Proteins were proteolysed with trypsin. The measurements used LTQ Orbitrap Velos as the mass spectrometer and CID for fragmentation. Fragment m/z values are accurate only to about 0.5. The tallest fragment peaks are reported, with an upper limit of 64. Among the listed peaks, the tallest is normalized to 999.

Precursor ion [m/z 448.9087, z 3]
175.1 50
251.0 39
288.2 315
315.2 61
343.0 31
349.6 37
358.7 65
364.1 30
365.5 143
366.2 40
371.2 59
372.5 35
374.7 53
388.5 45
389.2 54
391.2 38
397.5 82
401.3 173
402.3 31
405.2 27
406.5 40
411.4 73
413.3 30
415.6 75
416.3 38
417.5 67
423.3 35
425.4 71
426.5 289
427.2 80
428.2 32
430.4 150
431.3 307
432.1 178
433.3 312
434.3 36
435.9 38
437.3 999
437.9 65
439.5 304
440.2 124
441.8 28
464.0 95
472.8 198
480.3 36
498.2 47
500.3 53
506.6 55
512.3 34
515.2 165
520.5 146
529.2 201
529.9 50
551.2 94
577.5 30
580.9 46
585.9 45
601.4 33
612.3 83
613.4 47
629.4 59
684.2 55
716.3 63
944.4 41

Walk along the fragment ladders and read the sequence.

Given a precursor m/z of 448.9087 and a charge of 3+, the neutral mass equals 1343.704 Da.

Stepping through the y ions from the C-terminus, beginning from water plus a proton (19.018):
y1 175.1: +156.1 = R
y2 288.2: +113.1 = L/I
y3 401.3: +113.1 = L/I
y4 515.2: +113.9 = N
y5 629.4: +114.2 = N
What is left from the last y ion to MH+: 715.3 = residues left unassigned

b ions, from the N-terminus, starting at a proton (1.007):
b? 371.2: +370.2 = residues left unassigned
b? 500.3: +129.1 = E
b? 601.4: +101.1 = T
b? 716.3: +114.9 = D
b? 944.4: +228.1 = maybe D + L/I, or E + V, or M + P, or N + N; order not shown
Beyond the last b ion, up to the whole peptide (MH+, less water): 382.3 = residues left unassigned

What the steps support is <gap 370.2>ETDNNLLR; they leave the rest open. Any L could be I.

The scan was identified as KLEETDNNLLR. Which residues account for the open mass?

The gap of 370.2 is KLE, calculated 370.222.
Whole peptide: calculated 1343.704 Da, measured 1343.704.

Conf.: near certain
Ion assignments: 175.1 (y1) | 288.2 (y2) | 315.2 (y5²⁺) | 358.7 (b6²⁺) | 371.2 (b3) | 401.3 (y3) | 402.3 (y3+i) | 423.3 (y7²⁺) | 472.8 (b8²⁺) | 500.3 (b4) | 515.2 (y4) | 520.5 (b9-H2O²⁺) | 529.2 (b9²⁺) | 585.9 (b10²⁺) | 601.4 (b5) | 612.3 (y5-NH3) | 629.4 (y5) | 716.3 (b6) | 944.4 (b8)